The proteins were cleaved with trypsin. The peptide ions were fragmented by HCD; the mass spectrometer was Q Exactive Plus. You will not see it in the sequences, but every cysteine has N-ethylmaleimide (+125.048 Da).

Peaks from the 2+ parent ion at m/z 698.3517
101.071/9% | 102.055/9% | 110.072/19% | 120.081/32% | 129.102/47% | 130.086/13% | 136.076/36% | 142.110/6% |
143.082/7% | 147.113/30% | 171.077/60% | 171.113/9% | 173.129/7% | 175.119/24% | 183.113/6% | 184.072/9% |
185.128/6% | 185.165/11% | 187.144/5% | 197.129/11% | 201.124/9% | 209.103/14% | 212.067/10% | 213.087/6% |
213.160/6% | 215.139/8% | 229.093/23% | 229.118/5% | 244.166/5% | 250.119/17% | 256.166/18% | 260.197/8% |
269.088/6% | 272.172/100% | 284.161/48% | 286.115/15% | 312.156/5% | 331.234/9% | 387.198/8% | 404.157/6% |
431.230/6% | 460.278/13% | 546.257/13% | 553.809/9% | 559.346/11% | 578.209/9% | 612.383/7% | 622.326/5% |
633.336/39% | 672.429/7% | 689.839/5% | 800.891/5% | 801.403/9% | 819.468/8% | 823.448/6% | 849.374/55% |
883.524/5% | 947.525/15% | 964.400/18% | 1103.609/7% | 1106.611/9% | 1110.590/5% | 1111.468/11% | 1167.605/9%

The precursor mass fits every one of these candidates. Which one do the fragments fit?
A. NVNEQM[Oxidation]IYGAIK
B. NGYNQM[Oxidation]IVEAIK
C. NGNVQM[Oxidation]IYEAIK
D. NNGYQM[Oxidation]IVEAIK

Result: D, NNGYQM[Oxidation]IVEAIK.

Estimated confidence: high, 99%
Annotation: 147.113 (y1); 260.197 (y2); 331.234 (y3); 460.278 (y4); 559.346 (y5); 672.429 (y6); 819.468 (y7); 947.525 (y8); 1110.590 (y9); 1167.605 (y10); 229.093 (b2); 286.115 (b3); 129.102 (y1-H2O); 130.086 (y1-NH3); 883.524 (y8-CH4SO); 1103.609 (y10-CH4SO); 212.067 (b2-NH3); 269.088 (b3-NH3); 689.839 (prec-NH3 2+); 101.071 (Imm-Q); 102.055 (Imm-E); 136.076 (Imm-Y)